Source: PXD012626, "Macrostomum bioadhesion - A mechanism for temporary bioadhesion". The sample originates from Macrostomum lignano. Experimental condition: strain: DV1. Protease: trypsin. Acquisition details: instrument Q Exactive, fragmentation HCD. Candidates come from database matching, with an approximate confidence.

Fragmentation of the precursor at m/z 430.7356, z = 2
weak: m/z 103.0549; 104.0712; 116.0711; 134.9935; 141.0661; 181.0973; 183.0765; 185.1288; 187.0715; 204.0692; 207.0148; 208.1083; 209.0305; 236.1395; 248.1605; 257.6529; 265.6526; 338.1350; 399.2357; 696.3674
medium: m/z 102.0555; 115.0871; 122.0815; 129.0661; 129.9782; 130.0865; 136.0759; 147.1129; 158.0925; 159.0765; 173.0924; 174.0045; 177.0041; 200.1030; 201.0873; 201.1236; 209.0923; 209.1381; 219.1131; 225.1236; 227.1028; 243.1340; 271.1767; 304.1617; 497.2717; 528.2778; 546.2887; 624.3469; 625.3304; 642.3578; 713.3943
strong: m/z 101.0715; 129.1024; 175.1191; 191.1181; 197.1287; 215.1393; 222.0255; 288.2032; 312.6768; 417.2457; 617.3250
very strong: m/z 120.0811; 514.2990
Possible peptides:
1. FAQPEIR, 99%
Mods: none | Error: +1.7 ppm | Matched intensity: 68% | Cleavages seen: 6 of 6 | Neutral mass: 859.457 Da | Residues whose order the peaks leave open: none
Explained peaks: 101.0715 (imm(Q)); 102.0555 (imm(E)); 120.0811 (imm(F)); 158.0925 (y(1)-NH3); 175.1191 (y(1)); 191.1181 (a(2)); 200.1030 (internal AQ); 209.0923 (internal PE-H2O); 215.1393 (internal EI-CO); 219.1131 (b(2)); 225.1236 (internal EI-H2O); 227.1028 (internal PE); 243.1340 (internal EI); 257.6529 (y(4)++); 271.1767 (y(2)-NH3); 288.2032 (y(2)); 312.6768 (y(5)-H2O++); 399.2357 (y(3)-H2O); 417.2457 (y(3)); 497.2717 (y(4)-NH3); 514.2990 (y(4)); 624.3469 (y(5)-H2O); 625.3304 (y(5)-NH3); 642.3578 (y(5)); 696.3674 (y(6)-NH3); 713.3943 (y(6))